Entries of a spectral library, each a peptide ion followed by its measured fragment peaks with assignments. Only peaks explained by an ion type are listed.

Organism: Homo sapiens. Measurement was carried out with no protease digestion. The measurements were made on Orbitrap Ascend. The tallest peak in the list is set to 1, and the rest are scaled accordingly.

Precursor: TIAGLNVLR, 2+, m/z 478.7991
175.119, 0.03 y1
187.144, 0.54 a2
215.139, 0.07 b2
288.203, 0.01 y2
501.315, 0.05 y4
614.399, 0.02 y5
671.420, 0.20 y6
725.434, 0.01 y7-NH3
742.458, 1.00 y7
How sure: high, 99%

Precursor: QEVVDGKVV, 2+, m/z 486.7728
118.086, 0.06 y1
186.124, 0.35 internal GK
199.144, 0.05 y2-H2O
201.124, 0.20 internal EV-CO
217.155, 0.30 y2
229.118, 0.13 internal EV
240.098, 0.28 b2-H2O
241.082, 0.18 b2-NH3
258.109, 0.25 b2
285.192, 0.11 internal GKV
301.151, 0.28 internal DGK
314.171, 0.06 internal VVD
339.167, 0.22 b3-H2O
340.151, 0.38 b3-NH3
357.177, 0.14 b3
400.219, 0.67 internal VDGK
402.271, 0.34 y4
438.235, 0.20 b4-H2O
439.217, 0.08 b4-NH3
499.288, 0.52 y5-H2O
517.299, 0.66 y5
553.262, 0.41 b5-H2O
598.357, 0.24 y6-H2O
610.284, 0.31 b6-H2O
616.367, 0.65 y6
715.435, 0.37 y7
738.380, 0.68 b7-H2O
837.447, 1.00 b8-H2O
838.430, 0.24 b8-NH3
How sure: high, 99%

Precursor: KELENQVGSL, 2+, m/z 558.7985
132.102, 0.42 y1
201.123, 0.66 y2-H2O
219.134, 0.53 y2
240.135, 0.33 b2-H2O
258.145, 0.47 b2
276.156, 0.26 y3
371.228, 0.21 b3
549.798, 0.28 precursor-H2O++
614.317, 0.23 b5
725.353, 0.27 b6-NH3
742.371, 1.00 b6
841.445, 0.98 b7
880.466, 0.21 b8-H2O
898.461, 0.31 b8
968.482, 0.26 b9-NH3
985.500, 0.48 b9
How sure: high, 99%